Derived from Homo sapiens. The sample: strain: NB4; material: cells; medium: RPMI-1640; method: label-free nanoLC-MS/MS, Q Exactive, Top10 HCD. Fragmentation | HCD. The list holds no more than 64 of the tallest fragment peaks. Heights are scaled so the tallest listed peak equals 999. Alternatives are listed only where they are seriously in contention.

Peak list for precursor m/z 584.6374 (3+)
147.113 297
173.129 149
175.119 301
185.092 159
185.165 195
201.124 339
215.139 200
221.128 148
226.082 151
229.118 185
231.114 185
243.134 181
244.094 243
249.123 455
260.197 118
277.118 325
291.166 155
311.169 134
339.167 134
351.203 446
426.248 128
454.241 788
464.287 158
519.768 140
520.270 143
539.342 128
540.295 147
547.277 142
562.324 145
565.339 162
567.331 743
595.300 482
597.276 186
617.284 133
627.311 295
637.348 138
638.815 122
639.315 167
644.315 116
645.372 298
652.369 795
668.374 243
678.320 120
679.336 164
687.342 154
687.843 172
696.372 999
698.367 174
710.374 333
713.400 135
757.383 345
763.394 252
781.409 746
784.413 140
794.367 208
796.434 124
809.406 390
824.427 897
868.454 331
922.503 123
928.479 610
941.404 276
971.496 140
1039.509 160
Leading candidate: RPAELEQFESTIGFK [high]
Modifications: none; Protein match: Band 4.1-like protein 2 (EPB41L2, O43491); Location: 460-474; Species: Homo sapiens; Precursor neutral mass: 1750.890 Da
Fragment annotation:
  147.113 y1 +K
  351.203 y3 +GF
  464.287 y4 +I
  565.339 y5 +T
  652.369 y6 +S
  781.409 y7 +E
  928.479 y8 +F
  454.241 b4
  567.331 b5 +L
  696.372 b6 +E
  824.427 b7 +Q
  971.496 b8 +F
  763.394 y7-H2O
  1039.509 y9-NH3
  519.768 y9-H2O++
  679.336 b6-NH3
  426.248 a4
  668.374 a6
  796.434 a7
  215.139 internal TI
  243.134 internal EL
  249.123 internal FE-CO
  277.118 internal FE
  520.270 y9-H2O++ 13C